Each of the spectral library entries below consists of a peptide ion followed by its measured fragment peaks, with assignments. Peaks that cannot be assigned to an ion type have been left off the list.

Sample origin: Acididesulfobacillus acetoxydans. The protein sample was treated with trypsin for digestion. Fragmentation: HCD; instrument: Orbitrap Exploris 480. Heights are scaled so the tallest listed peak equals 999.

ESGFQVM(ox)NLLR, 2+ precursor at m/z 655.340
101.072 181 imm. Q
104.054 189 imm. M
120.081 999 imm. F
175.120 385 y1
288.206 159 y2
515.335 149 y4
662.367 363 y5
697.441 275 y6-CH4SO
761.437 415 y6
825.496 197 y7-CH4SO
872.466 234 y7-NH3
889.496 267 y7
Confidence: 0.99